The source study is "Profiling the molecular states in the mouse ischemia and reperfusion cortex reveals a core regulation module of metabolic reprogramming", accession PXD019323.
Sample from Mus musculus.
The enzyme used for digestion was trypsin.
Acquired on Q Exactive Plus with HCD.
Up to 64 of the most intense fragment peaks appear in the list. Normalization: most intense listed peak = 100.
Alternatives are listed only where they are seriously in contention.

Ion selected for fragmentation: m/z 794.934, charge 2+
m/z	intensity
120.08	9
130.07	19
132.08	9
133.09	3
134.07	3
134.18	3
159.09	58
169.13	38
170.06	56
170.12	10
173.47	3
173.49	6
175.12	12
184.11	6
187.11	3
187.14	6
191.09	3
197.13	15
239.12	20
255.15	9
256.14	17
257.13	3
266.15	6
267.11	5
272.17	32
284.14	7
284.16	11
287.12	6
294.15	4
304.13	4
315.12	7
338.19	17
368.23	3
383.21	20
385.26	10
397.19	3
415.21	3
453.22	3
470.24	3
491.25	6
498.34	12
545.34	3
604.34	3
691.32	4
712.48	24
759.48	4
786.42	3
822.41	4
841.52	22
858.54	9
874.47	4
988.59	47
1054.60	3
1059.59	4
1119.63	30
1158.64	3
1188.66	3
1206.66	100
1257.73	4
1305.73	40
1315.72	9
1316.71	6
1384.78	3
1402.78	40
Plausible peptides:
- WPVSMFEK[hydroxyisobutyryl]LLPR 0.90
PTMs: hydroxyisobutyrylation on K8 | Calculated mass: 1587.8483 Da | Cleavages seen: 11 of 11 | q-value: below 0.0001 | Organism: Mus musculus | Neutral mass: 1587.853 Da
Peak labels:
120.08	9	imm F
130.07	19	n/a
132.08	9	n/a
133.09	3	n/a
134.07	3	n/a
134.18	3	n/a
159.09	58	imm W
169.13	38	internal PV-CO
170.06	56	n/a
170.12	10	n/a
173.47	3	n/a
173.49	6	n/a
175.12	12	y_1
184.11	6	n/a
187.11	3	internal VS
187.14	6	n/a
191.09	3	n/a
197.13	15	internal PV
239.12	20	n/a
255.15	9	y_2-NH3
256.14	17	a_2
257.13	3	n/a
266.15	6	internal PVS-H2O
267.11	5	n/a
272.17	32	y_2
284.14	7	b_2
284.16	11	internal PVS
287.12	6	n/a
294.15	4	n/a
304.13	4	n/a
315.12	7	n/a
338.19	17	n/a
368.23	3	y_3-NH3
383.21	20	b_3
385.26	10	y_3
397.19	3	n/a
415.21	3	internal PVSM
453.22	3	n/a
470.24	3	b_4
491.25	6	internal FEK[hydroxyisobutyryl]
498.34	12	y_4
545.34	3	n/a
604.34	3	internal FEK[hydroxyisobutyryl]L
691.32	4	internal PVSMFE
712.48	24	y_5
759.48	4	n/a
786.42	3	precursor-NH3(2+)
822.41	4	n/a
841.52	22	y_6
858.54	9	n/a
874.47	4	n/a
988.59	47	y_7
1054.60	3	n/a
1059.59	4	n/a
1119.63	30	y_8
1158.64	3	n/a
1188.66	3	n/a
1206.66	100	y_9
1257.73	4	n/a
1305.73	40	y_10
1315.72	9	n/a
1316.71	6	n/a
1384.78	3	y_11-H2O
1402.78	40	y_11